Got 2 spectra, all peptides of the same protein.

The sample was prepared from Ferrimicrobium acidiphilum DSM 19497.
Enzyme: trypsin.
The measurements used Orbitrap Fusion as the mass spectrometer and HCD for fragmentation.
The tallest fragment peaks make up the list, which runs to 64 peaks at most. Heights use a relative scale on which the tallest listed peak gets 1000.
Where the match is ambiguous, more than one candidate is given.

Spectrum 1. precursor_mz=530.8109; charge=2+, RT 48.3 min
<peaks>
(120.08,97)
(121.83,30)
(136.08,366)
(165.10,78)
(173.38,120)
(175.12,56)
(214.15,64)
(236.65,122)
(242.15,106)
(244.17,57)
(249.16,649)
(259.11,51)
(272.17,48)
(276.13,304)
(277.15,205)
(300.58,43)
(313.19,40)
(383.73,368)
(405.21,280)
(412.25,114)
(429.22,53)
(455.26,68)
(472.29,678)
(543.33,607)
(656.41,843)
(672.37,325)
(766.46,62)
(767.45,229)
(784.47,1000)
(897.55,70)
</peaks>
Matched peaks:
136.08: immonium Y
175.12: y1
214.15: int LQ-CO
236.65: y4++
242.15: int LQ
249.16: a2
272.17: y5++
277.15: b2
313.19: int QLA
383.73: y7-H2O++
405.21: b3
455.26: y4-NH3
472.29: y4
543.33: y5
656.41: y6
766.46: y7-H2O
767.45: y7-NH3
784.47: y7
897.55: y8
Possible peptides:
1. YLQLAPISR (99%)

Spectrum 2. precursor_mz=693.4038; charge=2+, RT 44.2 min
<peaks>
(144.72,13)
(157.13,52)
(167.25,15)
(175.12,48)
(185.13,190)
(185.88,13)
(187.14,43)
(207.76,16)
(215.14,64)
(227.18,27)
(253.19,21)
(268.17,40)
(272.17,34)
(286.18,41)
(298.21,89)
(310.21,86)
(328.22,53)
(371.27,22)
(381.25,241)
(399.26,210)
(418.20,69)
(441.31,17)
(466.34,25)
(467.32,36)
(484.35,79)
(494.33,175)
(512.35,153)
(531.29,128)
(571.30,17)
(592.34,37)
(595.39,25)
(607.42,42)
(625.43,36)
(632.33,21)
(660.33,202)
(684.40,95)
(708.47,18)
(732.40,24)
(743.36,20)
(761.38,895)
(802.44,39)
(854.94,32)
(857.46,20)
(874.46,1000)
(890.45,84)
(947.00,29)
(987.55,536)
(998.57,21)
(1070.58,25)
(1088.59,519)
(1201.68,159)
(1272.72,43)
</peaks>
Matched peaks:
157.13: a2
175.12: y1
185.13: b2
187.14: int LT-CO
215.14: int LT
227.18: int LI
268.17: int ALT-H2O
286.18: int ALT
298.21: b3
310.21: int LTL-H2O
328.22: int LTL
371.27: a4
381.25: b4-H2O
399.26: b4
418.20: y3
441.31: int LTLI
484.35: a5
494.33: b5-H2O
512.35: b5
531.29: y4
592.34: y10-H2O++
607.42: b6-H2O
625.43: b6
660.33: y5
684.40: precursor-H2O++
708.47: b7-H2O
761.38: y6
874.46: y7
987.55: y8
1070.58: y9-H2O
1088.59: y9
1201.68: y10
1272.72: y11
Possible peptides:
1. LALTLITELNER (99%)

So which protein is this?
Probable acetyl-CoA acetyltransferase (FEAC_16510, A0A0D8FTW0).

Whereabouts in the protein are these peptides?
YLQLAPISR (164-172), LALTLITELNER (358-369).

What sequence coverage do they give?
Coverage: 21 of 393 residues, 5%.